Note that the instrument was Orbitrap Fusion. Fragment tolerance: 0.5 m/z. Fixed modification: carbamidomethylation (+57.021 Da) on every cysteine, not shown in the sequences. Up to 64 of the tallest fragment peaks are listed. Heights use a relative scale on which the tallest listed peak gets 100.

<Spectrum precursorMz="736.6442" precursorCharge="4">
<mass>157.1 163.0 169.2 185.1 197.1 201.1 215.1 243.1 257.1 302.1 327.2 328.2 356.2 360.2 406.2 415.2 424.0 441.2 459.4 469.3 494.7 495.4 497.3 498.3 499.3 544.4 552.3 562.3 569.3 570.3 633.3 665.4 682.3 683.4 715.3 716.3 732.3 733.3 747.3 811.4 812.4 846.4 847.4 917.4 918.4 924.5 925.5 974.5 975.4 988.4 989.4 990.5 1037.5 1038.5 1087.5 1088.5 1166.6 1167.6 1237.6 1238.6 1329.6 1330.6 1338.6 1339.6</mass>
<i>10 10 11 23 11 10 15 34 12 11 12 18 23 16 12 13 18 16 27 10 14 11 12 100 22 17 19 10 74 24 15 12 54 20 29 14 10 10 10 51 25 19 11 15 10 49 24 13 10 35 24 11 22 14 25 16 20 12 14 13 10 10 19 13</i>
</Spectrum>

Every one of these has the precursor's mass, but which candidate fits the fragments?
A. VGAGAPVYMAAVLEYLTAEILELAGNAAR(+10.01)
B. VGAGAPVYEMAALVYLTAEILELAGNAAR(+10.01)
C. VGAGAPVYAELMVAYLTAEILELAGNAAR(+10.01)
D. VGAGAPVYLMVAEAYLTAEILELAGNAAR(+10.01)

A, that is, VGAGAPVYMAAVLEYLTAEILELAGNAAR(+10.01).

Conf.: 99%
Annotation:
157.1: b2
185.1: y1
327.2: y3
328.2: a5
356.2: b5
406.2: y8(2+)
441.2: y4
498.3: y5
499.3: y5 13C
552.3: b7
569.3: y6
570.3: y6 13C
665.4: b14(2+) or y7-NH3
682.3: y7
683.4: y7 13C
715.3: b8
716.3: b8 13C
732.3: p-H2O(4+)
811.4: y8
812.4: y8 13C
846.4: b9
847.4: b9 13C
917.4: b10
918.4: b10 13C
924.5: y9
925.5: y9 13C
988.4: b11
989.4: b11 13C
1037.5: y10
1038.5: y10 13C
1087.5: b12
1088.5: b12 13C
1166.6: y11
1167.6: y11 13C
1237.6: y12
1238.6: y12 13C
1329.6: b14
1330.6: b14 13C
1338.6: y13
1339.6: y13 13C